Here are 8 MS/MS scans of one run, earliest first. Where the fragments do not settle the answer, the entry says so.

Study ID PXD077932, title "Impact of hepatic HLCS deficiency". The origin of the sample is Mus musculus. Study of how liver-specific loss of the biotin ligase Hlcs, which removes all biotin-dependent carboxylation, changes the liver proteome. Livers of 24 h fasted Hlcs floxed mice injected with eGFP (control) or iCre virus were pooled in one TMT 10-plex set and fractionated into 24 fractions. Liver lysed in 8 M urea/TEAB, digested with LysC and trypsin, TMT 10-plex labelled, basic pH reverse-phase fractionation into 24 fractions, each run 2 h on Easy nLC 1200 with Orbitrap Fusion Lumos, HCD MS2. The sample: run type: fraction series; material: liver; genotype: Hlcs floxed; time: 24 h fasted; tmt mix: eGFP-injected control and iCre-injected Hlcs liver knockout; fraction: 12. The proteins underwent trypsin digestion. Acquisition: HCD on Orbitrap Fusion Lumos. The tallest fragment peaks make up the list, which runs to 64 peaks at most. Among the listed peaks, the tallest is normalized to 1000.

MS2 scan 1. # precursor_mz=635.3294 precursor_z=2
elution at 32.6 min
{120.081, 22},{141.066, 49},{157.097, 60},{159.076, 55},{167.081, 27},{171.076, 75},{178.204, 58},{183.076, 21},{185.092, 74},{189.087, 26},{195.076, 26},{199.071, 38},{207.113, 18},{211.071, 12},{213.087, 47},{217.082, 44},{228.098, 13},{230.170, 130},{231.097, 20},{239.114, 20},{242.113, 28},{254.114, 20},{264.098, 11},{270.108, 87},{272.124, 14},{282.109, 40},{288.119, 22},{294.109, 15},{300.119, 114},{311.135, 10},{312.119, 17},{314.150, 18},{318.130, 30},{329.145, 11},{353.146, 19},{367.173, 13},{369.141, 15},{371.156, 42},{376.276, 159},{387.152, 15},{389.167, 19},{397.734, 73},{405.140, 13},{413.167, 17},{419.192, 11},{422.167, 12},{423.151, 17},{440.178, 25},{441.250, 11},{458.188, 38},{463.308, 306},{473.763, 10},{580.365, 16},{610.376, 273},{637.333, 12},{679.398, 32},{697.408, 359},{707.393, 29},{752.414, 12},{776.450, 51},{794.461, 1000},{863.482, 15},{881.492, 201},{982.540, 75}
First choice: ASETSPSFSK(+229.16) (almost certain)
Calculated monoisotopic mass: 1268.6451 Da
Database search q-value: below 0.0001
Neutral mass: 1268.644 Da
Interpreted peaks:
{120.081, 22} F immonium,{141.066, 49} b2-H2O,{157.097, 60} internal SP-CO,{159.076, 55} b2,{167.081, 27} internal SP-H2O,{171.076, 75} internal TS-H2O,{178.204, 58} unassigned,{183.076, 21} unassigned,{185.092, 74} internal SP,{189.087, 26} internal TS,{195.076, 26} unassigned,{199.071, 38} internal SE-H2O,{207.113, 18} unassigned,{211.071, 12} unassigned,{213.087, 47} internal ET-H2O,{217.082, 44} internal SE,{228.098, 13} unassigned,{230.170, 130} cleaved tag,{231.097, 20} internal ET,{239.114, 20} unassigned,{242.113, 28} unassigned,{254.114, 20} internal SPS-H2O,{264.098, 11} unassigned,{270.108, 87} b3-H2O,{272.124, 14} internal SPS,{282.109, 40} unassigned,{288.119, 22} b3,{294.109, 15} unassigned,{300.119, 114} internal SET-H2O,{311.135, 10} unassigned,{312.119, 17} unassigned,{314.150, 18} unassigned,{318.130, 30} internal SET,{329.145, 11} unassigned,{353.146, 19} unassigned,{367.173, 13} unassigned,{369.141, 15} unassigned,{371.156, 42} b4-H2O,{376.276, 159} y1,{387.152, 15} unassigned,{389.167, 19} b4,{397.734, 73} y5++,{405.140, 13} unassigned,{413.167, 17} unassigned,{419.192, 11} internal SPSF,{422.167, 12} unassigned,{423.151, 17} unassigned,{440.178, 25} unassigned,{441.250, 11} y6++,{458.188, 38} b5-H2O,{463.308, 306} y2,{473.763, 10} unassigned,{580.365, 16} unassigned,{610.376, 273} y3,{637.333, 12} unassigned,{679.398, 32} y4-H2O,{697.408, 359} y4,{707.393, 29} unassigned,{752.414, 12} unassigned,{776.450, 51} y5-H2O,{794.461, 1000} y5,{863.482, 15} y6-H2O,{881.492, 201} y6,{982.540, 75} y7

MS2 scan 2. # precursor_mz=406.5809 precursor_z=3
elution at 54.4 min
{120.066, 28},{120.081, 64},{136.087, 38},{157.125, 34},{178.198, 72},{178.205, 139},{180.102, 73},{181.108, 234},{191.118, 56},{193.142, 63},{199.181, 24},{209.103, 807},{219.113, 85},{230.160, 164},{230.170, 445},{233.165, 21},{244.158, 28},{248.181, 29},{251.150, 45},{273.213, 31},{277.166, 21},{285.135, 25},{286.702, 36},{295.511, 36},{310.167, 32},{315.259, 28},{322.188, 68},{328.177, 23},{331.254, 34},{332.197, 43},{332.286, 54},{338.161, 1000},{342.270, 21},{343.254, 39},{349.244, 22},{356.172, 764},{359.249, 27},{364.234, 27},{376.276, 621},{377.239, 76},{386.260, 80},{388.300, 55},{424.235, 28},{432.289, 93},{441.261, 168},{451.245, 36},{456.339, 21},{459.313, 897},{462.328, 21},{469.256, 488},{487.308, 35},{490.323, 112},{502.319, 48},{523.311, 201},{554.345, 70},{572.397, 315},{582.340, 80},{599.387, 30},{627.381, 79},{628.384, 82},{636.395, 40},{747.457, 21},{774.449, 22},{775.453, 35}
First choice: HAFLILM(+15.99)K(+229.16) (almost certain)
Calculated monoisotopic mass: 1216.7205 Da
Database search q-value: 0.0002
Neutral mass: 1216.721 Da
Interpreted peaks:
{120.066, 28} unassigned,{120.081, 64} F immonium,{136.087, 38} unassigned,{157.125, 34} unassigned,{178.198, 72} unassigned,{178.205, 139} unassigned,{180.102, 73} unassigned,{181.108, 234} a2,{191.118, 56} internal AF-CO,{193.142, 63} unassigned,{199.181, 24} unassigned,{209.103, 807} b2,{219.113, 85} internal AF,{230.160, 164} unassigned,{230.170, 445} cleaved tag,{233.165, 21} unassigned,{244.158, 28} unassigned,{248.181, 29} unassigned,{251.150, 45} unassigned,{273.213, 31} unassigned,{277.166, 21} unassigned,{285.135, 25} unassigned,{286.702, 36} unassigned,{295.511, 36} unassigned,{310.167, 32} unassigned,{315.259, 28} unassigned,{322.188, 68} unassigned,{328.177, 23} a3,{331.254, 34} unassigned,{332.197, 43} internal AFL,{332.286, 54} unassigned,{338.161, 1000} b3-H2O,{342.270, 21} unassigned,{343.254, 39} unassigned,{349.244, 22} unassigned,{356.172, 764} b3,{359.249, 27} y1-NH3,{364.234, 27} unassigned,{376.276, 621} y1,{377.239, 76} unassigned,{386.260, 80} unassigned,{388.300, 55} unassigned,{424.235, 28} unassigned,{432.289, 93} unassigned,{441.261, 168} a4,{451.245, 36} b4-H2O,{456.339, 21} unassigned,{459.313, 897} y2-CH4SO,{462.328, 21} unassigned,{469.256, 488} b4,{487.308, 35} unassigned,{490.323, 112} unassigned,{502.319, 48} unassigned,{523.311, 201} y2,{554.345, 70} a5,{572.397, 315} y3-CH4SO,{582.340, 80} b5,{599.387, 30} unassigned,{627.381, 79} unassigned,{628.384, 82} unassigned,{636.395, 40} y3,{747.457, 21} unassigned,{774.449, 22} unassigned,{775.453, 35} unassigned

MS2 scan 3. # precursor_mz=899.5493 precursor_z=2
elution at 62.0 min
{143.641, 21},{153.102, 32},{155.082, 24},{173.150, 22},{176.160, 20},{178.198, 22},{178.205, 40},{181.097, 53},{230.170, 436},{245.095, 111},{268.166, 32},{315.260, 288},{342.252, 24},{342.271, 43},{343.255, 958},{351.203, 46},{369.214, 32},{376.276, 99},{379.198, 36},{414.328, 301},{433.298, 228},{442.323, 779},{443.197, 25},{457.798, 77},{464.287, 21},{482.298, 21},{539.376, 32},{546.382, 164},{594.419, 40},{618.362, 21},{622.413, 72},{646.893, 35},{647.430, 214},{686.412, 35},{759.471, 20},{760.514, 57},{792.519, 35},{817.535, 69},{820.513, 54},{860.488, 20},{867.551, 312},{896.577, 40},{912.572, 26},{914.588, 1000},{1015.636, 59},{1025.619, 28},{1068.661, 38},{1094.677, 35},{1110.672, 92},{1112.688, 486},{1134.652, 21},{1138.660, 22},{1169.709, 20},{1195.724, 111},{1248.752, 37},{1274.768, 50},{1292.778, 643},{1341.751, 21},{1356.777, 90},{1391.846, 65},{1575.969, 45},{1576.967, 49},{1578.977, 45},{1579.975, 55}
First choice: (+229.16)-LVPM(+15.99)PTPGLTLGK(+229.16) (almost certain)
Calculated monoisotopic mass: 1797.0840 Da
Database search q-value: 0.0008
Neutral mass: 1797.084 Da
Interpreted peaks:
{143.641, 21} unassigned,{153.102, 32} unassigned,{155.082, 24} internal PG,{173.150, 22} unassigned,{176.160, 20} unassigned,{178.198, 22} unassigned,{178.205, 40} unassigned,{181.097, 53} unassigned,{230.170, 436} cleaved tag,{245.095, 111} internal PM(+15.99),{268.166, 32} internal PGL,{315.260, 288} a1,{342.252, 24} unassigned,{342.271, 43} unassigned,{343.255, 958} b1,{351.203, 46} unassigned,{369.214, 32} internal TPGL,{376.276, 99} y1,{379.198, 36} unassigned,{414.328, 301} a2,{433.298, 228} y2,{442.323, 779} b2,{443.197, 25} internal PM(+15.99)PT,{457.798, 77} y7++,{464.287, 21} unassigned,{482.298, 21} internal PGLTL,{539.376, 32} b3,{546.382, 164} y3,{594.419, 40} unassigned,{618.362, 21} unassigned,{622.413, 72} b4-CH4SO,{646.893, 35} unassigned,{647.430, 214} y4,{686.412, 35} b4,{759.471, 20} unassigned,{760.514, 57} y5,{792.519, 35} unassigned,{817.535, 69} y6,{820.513, 54} b6-CH4SO,{860.488, 20} unassigned,{867.551, 312} parent-CH4SO++,{896.577, 40} y7-H2O,{912.572, 26} unassigned,{914.588, 1000} y7,{1015.636, 59} y8,{1025.619, 28} unassigned,{1068.661, 38} unassigned,{1094.677, 35} y9-H2O,{1110.672, 92} unassigned,{1112.688, 486} y9,{1134.652, 21} unassigned,{1138.660, 22} unassigned,{1169.709, 20} unassigned,{1195.724, 111} y10-CH4SO,{1248.752, 37} unassigned,{1274.768, 50} unassigned,{1292.778, 643} y11-CH4SO,{1341.751, 21} unassigned,{1356.777, 90} y11,{1391.846, 65} y12-CH4SO,{1575.969, 45} unassigned,{1576.967, 49} unassigned,{1578.977, 45} unassigned,{1579.975, 55} unassigned

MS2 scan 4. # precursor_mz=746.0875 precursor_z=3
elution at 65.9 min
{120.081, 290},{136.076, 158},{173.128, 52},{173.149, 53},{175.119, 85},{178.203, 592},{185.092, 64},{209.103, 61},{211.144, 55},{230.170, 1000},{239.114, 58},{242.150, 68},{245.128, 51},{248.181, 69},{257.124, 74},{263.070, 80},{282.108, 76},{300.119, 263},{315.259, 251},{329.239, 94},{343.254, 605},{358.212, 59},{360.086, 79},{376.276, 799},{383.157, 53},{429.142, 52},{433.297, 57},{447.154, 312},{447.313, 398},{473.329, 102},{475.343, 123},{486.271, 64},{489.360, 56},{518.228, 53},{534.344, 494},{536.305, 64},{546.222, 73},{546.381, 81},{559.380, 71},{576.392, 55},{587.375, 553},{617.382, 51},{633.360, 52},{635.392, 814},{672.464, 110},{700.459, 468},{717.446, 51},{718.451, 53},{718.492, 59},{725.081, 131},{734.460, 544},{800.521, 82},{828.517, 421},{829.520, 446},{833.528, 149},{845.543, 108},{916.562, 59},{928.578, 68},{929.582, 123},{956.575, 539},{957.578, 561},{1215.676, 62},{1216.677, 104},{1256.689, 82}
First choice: (+229.16)-LPFLQQPSDM(+15.99)VVTSAK(+229.16) with an M+1 precursor (highly likely)
Calculated monoisotopic mass: 2234.2386 Da
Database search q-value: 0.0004
Neutral mass: 2235.241 Da (M+1 peak)
Interpreted peaks:
{120.081, 290} F immonium,{136.076, 158} unassigned,{173.128, 52} unassigned,{173.149, 53} unassigned,{175.119, 85} unassigned,{178.203, 592} unassigned,{185.092, 64} internal PS,{209.103, 61} unassigned,{211.144, 55} unassigned,{230.170, 1000} cleaved tag,{239.114, 58} unassigned,{242.150, 68} internal LQ,{245.128, 51} internal PF,{248.181, 69} unassigned,{257.124, 74} internal QQ,{263.070, 80} internal DM(+15.99),{282.108, 76} internal PSD-H2O,{300.119, 263} internal PSD,{315.259, 251} a1,{329.239, 94} unassigned,{343.254, 605} b1,{358.212, 59} internal PFL,{360.086, 79} unassigned,{376.276, 799} y1,{383.157, 53} unassigned,{429.142, 52} unassigned,{433.297, 57} unassigned,{447.154, 312} internal PSDM(+15.99),{447.313, 398} y2,{473.329, 102} unassigned,{475.343, 123} unassigned,{486.271, 64} internal PFLQ,{489.360, 56} unassigned,{518.228, 53} unassigned,{534.344, 494} y3,{536.305, 64} unassigned,{546.222, 73} internal PSDM(+15.99)V,{546.381, 81} unassigned,{559.380, 71} a3,{576.392, 55} unassigned,{587.375, 553} b3,{617.382, 51} y4-H2O,{633.360, 52} unassigned,{635.392, 814} y4,{672.464, 110} a4,{700.459, 468} b4,{717.446, 51} unassigned,{718.451, 53} unassigned,{718.492, 59} unassigned,{725.081, 131} unassigned,{734.460, 544} y5,{800.521, 82} a5,{828.517, 421} b5,{829.520, 446} b5 iso1,{833.528, 149} y6,{845.543, 108} unassigned,{916.562, 59} y7-CH4SO,{928.578, 68} a6,{929.582, 123} a6 iso1,{956.575, 539} b6,{957.578, 561} b6 iso1,{1215.676, 62} y10-CH4SO,{1216.677, 104} y10-CH4SO iso1,{1256.689, 82} unassigned

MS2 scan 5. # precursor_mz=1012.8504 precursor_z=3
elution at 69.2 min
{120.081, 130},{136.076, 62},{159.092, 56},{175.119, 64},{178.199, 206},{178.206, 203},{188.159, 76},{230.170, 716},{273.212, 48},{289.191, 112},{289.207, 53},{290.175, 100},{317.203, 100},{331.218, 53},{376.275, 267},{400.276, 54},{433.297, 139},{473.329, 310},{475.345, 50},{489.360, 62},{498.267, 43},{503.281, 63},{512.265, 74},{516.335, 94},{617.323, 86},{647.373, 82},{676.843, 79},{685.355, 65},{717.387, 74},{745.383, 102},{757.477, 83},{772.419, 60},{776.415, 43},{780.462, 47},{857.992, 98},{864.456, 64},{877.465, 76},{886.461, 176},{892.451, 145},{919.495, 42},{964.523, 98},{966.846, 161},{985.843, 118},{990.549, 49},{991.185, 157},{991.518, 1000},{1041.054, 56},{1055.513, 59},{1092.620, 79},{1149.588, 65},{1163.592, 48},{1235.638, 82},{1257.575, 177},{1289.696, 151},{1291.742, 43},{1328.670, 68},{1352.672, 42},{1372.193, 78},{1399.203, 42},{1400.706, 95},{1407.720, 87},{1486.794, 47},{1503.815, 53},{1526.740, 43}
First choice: (+229.16)-SWNQFYSDVLGRPTTLTEM(+15.99)MGK(+229.16) with an M+1 precursor (about even); or (+229.16)-SWNQFYSDVLGRPTTLTEMM(+15.99)GK(+229.16) with an M+1 precursor (about even)
Neutral mass: 3035.529 Da (M+1 peak)
Interpreted peaks (first sequence):
{120.081, 130} F immonium,{136.076, 62} Y immonium,{159.092, 56} W immonium,{175.119, 64} unassigned,{178.199, 206} unassigned,{178.206, 203} unassigned,{188.159, 76} unassigned,{230.170, 716} cleaved tag,{273.212, 48} unassigned,{289.191, 112} unassigned,{289.207, 53} a1,{290.175, 100} unassigned,{317.203, 100} b1,{331.218, 53} unassigned,{376.275, 267} y1,{400.276, 54} unassigned,{433.297, 139} y2,{473.329, 310} unassigned,{475.345, 50} unassigned,{489.360, 62} unassigned,{498.267, 43} unassigned,{503.281, 63} b2,{512.265, 74} unassigned,{516.335, 94} unassigned,{617.323, 86} b3,{647.373, 82} y4-CH4SO,{676.843, 79} unassigned,{685.355, 65} unassigned,{717.387, 74} a4,{745.383, 102} b4,{757.477, 83} unassigned,{772.419, 60} unassigned,{776.415, 43} y5-CH4SO,{780.462, 47} unassigned,{857.992, 98} unassigned,{864.456, 64} a5,{877.465, 76} y6-CH4SO,{886.461, 176} unassigned,{892.451, 145} b5,{919.495, 42} unassigned,{964.523, 98} unassigned,{966.846, 161} unassigned,{985.843, 118} unassigned,{990.549, 49} y7-CH4SO,{991.185, 157} parent-CH4SO+++,{991.518, 1000} parent-CH4SO+++ iso1,{1041.054, 56} unassigned,{1055.513, 59} b6,{1092.620, 79} unassigned,{1149.588, 65} unassigned,{1163.592, 48} unassigned,{1235.638, 82} unassigned,{1257.575, 177} b8,{1289.696, 151} y10-CH4SO,{1291.742, 43} unassigned,{1328.670, 68} unassigned,{1352.672, 42} unassigned,{1372.193, 78} unassigned,{1399.203, 42} unassigned,{1400.706, 95} unassigned,{1407.720, 87} unassigned,{1486.794, 47} unassigned,{1503.815, 53} unassigned,{1526.740, 43} b11

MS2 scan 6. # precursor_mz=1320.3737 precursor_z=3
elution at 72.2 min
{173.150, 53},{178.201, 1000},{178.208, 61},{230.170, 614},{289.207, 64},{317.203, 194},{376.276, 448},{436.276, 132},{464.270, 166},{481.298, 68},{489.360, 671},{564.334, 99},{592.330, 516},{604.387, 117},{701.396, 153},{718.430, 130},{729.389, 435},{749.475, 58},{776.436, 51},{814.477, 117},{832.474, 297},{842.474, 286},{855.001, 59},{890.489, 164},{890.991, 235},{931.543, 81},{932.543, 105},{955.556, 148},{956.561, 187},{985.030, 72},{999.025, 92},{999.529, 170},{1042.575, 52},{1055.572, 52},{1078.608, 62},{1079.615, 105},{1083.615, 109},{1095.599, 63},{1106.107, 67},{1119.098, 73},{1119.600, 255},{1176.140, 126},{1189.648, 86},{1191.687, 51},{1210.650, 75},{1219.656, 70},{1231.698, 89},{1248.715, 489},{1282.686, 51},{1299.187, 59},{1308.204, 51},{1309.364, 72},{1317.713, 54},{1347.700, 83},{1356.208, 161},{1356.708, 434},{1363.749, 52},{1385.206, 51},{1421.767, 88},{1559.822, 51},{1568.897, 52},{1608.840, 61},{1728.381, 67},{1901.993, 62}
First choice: (+229.16)-SFQHLLQTLN(+0.98)RPDSELQLSTGNGLFVNNDLK(+229.16) with an M+1 precursor (about even); or (+229.16)-SFQHLLQTLNRPDSELQLSTGN(+0.98)GLFVNNDLK(+229.16) with an M+1 precursor (less likely)
Neutral mass: 3958.099 Da (M+1 peak)
Interpreted peaks (first sequence):
{173.150, 53} unassigned,{178.201, 1000} unassigned,{178.208, 61} unassigned,{230.170, 614} cleaved tag,{289.207, 64} a1,{317.203, 194} b1,{376.276, 448} y1,{436.276, 132} a2,{464.270, 166} b2,{481.298, 68} unassigned,{489.360, 671} y2,{564.334, 99} a3,{592.330, 516} b3,{604.387, 117} y3,{701.396, 153} a4,{718.430, 130} y4,{729.389, 435} b4,{749.475, 58} unassigned,{776.436, 51} unassigned,{814.477, 117} a5,{832.474, 297} y5,{842.474, 286} b5,{855.001, 59} unassigned,{890.489, 164} unassigned,{890.991, 235} unassigned,{931.543, 81} y6,{932.543, 105} y6 iso1,{955.556, 148} b6,{956.561, 187} b6 iso1,{985.030, 72} unassigned,{999.025, 92} b15++,{999.529, 170} b15++ iso1,{1042.575, 52} unassigned,{1055.572, 52} unassigned,{1078.608, 62} y7,{1079.615, 105} y7 iso1,{1083.615, 109} b7,{1095.599, 63} unassigned,{1106.107, 67} unassigned,{1119.098, 73} unassigned,{1119.600, 255} b17++,{1176.140, 126} b18++,{1189.648, 86} unassigned,{1191.687, 51} y8,{1210.650, 75} b19-H2O++,{1219.656, 70} b19++,{1231.698, 89} y9-NH3,{1248.715, 489} y9,{1282.686, 51} unassigned,{1299.187, 59} unassigned,{1308.204, 51} unassigned,{1309.364, 72} unassigned,{1317.713, 54} unassigned,{1347.700, 83} unassigned,{1356.208, 161} unassigned,{1356.708, 434} unassigned,{1363.749, 52} unassigned,{1385.206, 51} unassigned,{1421.767, 88} unassigned,{1559.822, 51} unassigned,{1568.897, 52} unassigned,{1608.840, 61} unassigned,{1728.381, 67} unassigned,{1901.993, 62} unassigned

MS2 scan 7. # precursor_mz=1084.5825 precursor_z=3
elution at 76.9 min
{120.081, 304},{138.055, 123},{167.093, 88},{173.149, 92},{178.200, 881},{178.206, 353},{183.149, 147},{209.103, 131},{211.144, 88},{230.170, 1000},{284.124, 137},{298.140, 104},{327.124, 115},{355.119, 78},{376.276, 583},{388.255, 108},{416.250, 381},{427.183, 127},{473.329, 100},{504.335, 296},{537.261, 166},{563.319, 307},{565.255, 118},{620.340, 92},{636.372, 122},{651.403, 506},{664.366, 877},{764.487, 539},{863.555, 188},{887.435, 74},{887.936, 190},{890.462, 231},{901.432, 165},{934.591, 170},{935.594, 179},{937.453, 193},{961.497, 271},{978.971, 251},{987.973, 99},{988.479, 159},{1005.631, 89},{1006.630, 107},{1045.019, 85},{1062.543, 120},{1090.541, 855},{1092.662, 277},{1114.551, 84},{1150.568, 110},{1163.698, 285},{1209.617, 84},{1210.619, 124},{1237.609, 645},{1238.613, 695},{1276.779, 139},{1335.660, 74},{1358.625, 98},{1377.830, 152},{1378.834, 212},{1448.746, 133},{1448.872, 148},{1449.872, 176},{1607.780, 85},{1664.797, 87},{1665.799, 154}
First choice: (+229.16)-WFTPEAEFPLC(+57.02)GHATLASAAVLFQK(+229.16) with an M+2 precursor (almost certain)
Calculated monoisotopic mass: 3248.7098 Da
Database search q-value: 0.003
Neutral mass: 3250.726 Da (M+2 peak)
Interpreted peaks:
{120.081, 304} F immonium,{138.055, 123} unassigned,{167.093, 88} unassigned,{173.149, 92} unassigned,{178.200, 881} unassigned,{178.206, 353} unassigned,{183.149, 147} internal PL-CO,{209.103, 131} internal HA,{211.144, 88} internal PL,{230.170, 1000} cleaved tag,{284.124, 137} unassigned,{298.140, 104} internal PEA,{327.124, 115} unassigned,{355.119, 78} internal C(+57.02)GH,{376.276, 583} y1,{388.255, 108} a1,{416.250, 381} b1,{427.183, 127} internal PEAE,{473.329, 100} unassigned,{504.335, 296} y2,{537.261, 166} unassigned,{563.319, 307} b2,{565.255, 118} internal PLC(+57.02)GH,{620.340, 92} unassigned,{636.372, 122} a3,{651.403, 506} y3,{664.366, 877} b3,{764.487, 539} y4,{863.555, 188} y5,{887.435, 74} unassigned,{887.936, 190} unassigned,{890.462, 231} b5,{901.432, 165} b13++,{934.591, 170} y6,{935.594, 179} y6 iso1,{937.453, 193} unassigned,{961.497, 271} b6,{978.971, 251} unassigned,{987.973, 99} unassigned,{988.479, 159} unassigned,{1005.631, 89} y7,{1006.630, 107} y7 iso1,{1045.019, 85} unassigned,{1062.543, 120} a7,{1090.541, 855} b7,{1092.662, 277} y8,{1114.551, 84} unassigned,{1150.568, 110} unassigned,{1163.698, 285} y9,{1209.617, 84} a8,{1210.619, 124} a8 iso1,{1237.609, 645} b8,{1238.613, 695} b8 iso1,{1276.779, 139} y10,{1335.660, 74} unassigned,{1358.625, 98} unassigned,{1377.830, 152} y11,{1378.834, 212} y11 iso1,{1448.746, 133} unassigned,{1448.872, 148} y12,{1449.872, 176} y12 iso1,{1607.780, 85} b11,{1664.797, 87} b12,{1665.799, 154} b12 iso1

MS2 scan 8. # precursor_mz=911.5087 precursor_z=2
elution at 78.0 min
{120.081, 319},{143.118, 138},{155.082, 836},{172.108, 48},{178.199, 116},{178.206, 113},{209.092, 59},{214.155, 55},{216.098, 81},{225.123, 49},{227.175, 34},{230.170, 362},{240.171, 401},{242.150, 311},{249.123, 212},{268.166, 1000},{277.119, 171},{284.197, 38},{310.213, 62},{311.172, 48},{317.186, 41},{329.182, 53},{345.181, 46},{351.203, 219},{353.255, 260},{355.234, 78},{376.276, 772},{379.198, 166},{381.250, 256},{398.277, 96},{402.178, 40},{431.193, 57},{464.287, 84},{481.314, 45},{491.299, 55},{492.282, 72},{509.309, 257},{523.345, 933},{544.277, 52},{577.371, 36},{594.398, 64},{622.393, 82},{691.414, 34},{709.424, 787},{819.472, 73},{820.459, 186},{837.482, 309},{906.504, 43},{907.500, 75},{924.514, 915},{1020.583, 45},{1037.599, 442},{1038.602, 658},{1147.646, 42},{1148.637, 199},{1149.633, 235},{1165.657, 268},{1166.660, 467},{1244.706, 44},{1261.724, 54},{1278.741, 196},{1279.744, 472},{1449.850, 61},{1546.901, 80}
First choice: FEPGILQLSQWFK(+229.16) (almost certain)
Calculated monoisotopic mass: 1821.0028 Da
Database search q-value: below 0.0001
Neutral mass: 1821.003 Da
Interpreted peaks:
{120.081, 319} F immonium,{143.118, 138} unassigned,{155.082, 836} internal PG,{172.108, 48} unassigned,{178.199, 116} unassigned,{178.206, 113} unassigned,{209.092, 59} unassigned,{214.155, 55} internal LQ-CO,{216.098, 81} internal SQ,{225.123, 49} unassigned,{227.175, 34} internal IL,{230.170, 362} cleaved tag,{240.171, 401} unassigned,{242.150, 311} internal LQ,{249.123, 212} a2,{268.166, 1000} internal PGI,{277.119, 171} b2,{284.197, 38} internal GIL,{310.213, 62} unassigned,{311.172, 48} internal QLS-H2O,{317.186, 41} unassigned,{329.182, 53} internal QLS,{345.181, 46} unassigned,{351.203, 219} unassigned,{353.255, 260} unassigned,{355.234, 78} internal ILQ,{376.276, 772} y1,{379.198, 166} unassigned,{381.250, 256} internal PGIL,{398.277, 96} unassigned,{402.178, 40} internal SQW,{431.193, 57} b4,{464.287, 84} unassigned,{481.314, 45} unassigned,{491.299, 55} unassigned,{492.282, 72} unassigned,{509.309, 257} internal PGILQ,{523.345, 933} y2,{544.277, 52} b5,{577.371, 36} unassigned,{594.398, 64} unassigned,{622.393, 82} internal PGILQL,{691.414, 34} y3-H2O,{709.424, 787} y3,{819.472, 73} y4-H2O,{820.459, 186} y4-NH3,{837.482, 309} y4,{906.504, 43} y5-H2O,{907.500, 75} unassigned,{924.514, 915} y5,{1020.583, 45} unassigned,{1037.599, 442} y6,{1038.602, 658} unassigned,{1147.646, 42} y7-H2O,{1148.637, 199} y7-NH3,{1149.633, 235} y7-NH3 iso1,{1165.657, 268} y7,{1166.660, 467} unassigned,{1244.706, 44} unassigned,{1261.724, 54} y8-NH3,{1278.741, 196} y8,{1279.744, 472} unassigned,{1449.850, 61} unassigned,{1546.901, 80} unassigned